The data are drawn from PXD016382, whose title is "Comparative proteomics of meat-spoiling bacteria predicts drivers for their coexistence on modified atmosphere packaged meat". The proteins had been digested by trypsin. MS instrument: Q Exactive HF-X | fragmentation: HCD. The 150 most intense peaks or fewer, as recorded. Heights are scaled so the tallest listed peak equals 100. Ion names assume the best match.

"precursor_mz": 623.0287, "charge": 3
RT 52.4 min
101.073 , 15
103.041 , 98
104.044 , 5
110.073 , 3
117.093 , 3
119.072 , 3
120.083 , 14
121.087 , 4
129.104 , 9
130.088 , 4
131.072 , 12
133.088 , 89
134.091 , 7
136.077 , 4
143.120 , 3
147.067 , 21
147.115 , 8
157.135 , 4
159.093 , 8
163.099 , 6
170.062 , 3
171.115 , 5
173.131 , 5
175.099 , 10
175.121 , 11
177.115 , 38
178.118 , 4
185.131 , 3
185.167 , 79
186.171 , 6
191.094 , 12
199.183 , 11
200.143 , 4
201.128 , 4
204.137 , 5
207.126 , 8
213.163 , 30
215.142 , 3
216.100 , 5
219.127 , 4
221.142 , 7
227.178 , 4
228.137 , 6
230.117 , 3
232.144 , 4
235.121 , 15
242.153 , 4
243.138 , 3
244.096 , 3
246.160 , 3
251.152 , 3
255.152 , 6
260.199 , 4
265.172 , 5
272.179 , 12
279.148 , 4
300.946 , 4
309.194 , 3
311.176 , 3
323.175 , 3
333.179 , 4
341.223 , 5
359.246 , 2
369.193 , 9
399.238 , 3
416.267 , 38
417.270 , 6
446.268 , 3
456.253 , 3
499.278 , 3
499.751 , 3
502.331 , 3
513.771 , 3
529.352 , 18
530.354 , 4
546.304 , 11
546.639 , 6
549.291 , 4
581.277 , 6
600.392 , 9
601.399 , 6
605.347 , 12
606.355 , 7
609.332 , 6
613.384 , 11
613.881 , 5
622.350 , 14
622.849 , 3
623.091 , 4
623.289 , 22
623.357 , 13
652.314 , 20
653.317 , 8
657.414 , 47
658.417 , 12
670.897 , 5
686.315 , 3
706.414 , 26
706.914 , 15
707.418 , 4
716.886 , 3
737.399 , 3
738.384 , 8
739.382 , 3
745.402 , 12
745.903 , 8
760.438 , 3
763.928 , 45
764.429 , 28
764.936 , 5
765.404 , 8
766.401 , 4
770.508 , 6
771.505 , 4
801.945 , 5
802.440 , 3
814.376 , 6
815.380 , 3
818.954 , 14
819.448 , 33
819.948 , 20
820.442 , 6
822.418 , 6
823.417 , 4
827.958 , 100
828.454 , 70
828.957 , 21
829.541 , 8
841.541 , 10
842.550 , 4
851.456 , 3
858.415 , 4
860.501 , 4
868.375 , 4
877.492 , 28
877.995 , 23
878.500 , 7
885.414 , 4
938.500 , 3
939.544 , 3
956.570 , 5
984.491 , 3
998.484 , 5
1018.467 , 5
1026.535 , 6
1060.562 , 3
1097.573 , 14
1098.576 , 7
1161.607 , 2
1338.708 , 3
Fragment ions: [(175.121, "y1"), (246.160, "y2"), (359.246, "y3"), (416.267, "y4"), (529.352, "y5"), (600.392, "y6"), (657.414, "y7"), (841.541, "y9"), (956.570, "y10"), (613.384, "y12(2+)"), (670.897, "y13(2+)"), (706.414, "y14(2+)"), (763.928, "y15(2+)"), (827.958, "y16(2+)"), (877.492, "y17(2+)"), (213.163, "b2"), (341.223, "b3"), (456.253, "b4"), (1026.535, "b9"), (513.771, "b9(2+)"), (1097.573, "b10"), (549.291, "b10(2+)"), (1338.708, "b13"), (399.238, "y4-NH3"), (939.544, "y10-NH3"), (818.954, "y16-H2O(2+)"), (819.448, "y16-NH3(2+)"), (185.167, "a2"), (143.120, "internal LG-CO"), (157.135, "internal AL-CO"), (171.115, "internal LG"), (185.131, "internal AL"), (200.143, "internal VQ-CO"), (216.100, "internal QD-CO"), (228.137, "internal VQ"), (242.153, "internal ALG"), (244.096, "internal QD"), (101.073, "imm Q"), (186.171, "a2 13C"), (417.270, "y4 13C"), (530.354, "y5 13C"), (601.399, "y6 13C"), (613.881, "y12(2+) 13C"), (658.417, "y7 13C"), (706.914, "y14(2+) 13C"), (707.418, "y14(2+) 13C2"), (764.429, "y15(2+) 13C"), (764.936, "y15(2+) 13C2"), (819.948, "y16-NH3(2+) 13C"), (820.442, "y16-NH3(2+) 13C2"), (828.454, "y16(2+) 13C"), (828.957, "y16(2+) 13C2"), (842.550, "y9 13C"), (877.995, "y17(2+) 13C"), (878.500, "y17(2+) 13C2"), (1098.576, "b10 13C")]
Match: IVQDADRLDALGAIGIAR
Confidence: confident
Modified residues: none | Formula: C80H139N25O26 | Precursor error: +17.1 ppm | Matched intensity: 52% | Source protein: HD domain-containing protein (RAK27_16975, A0AAW9K828) | Position in protein: 124-141 | Order not shown by the fragments: R7-L8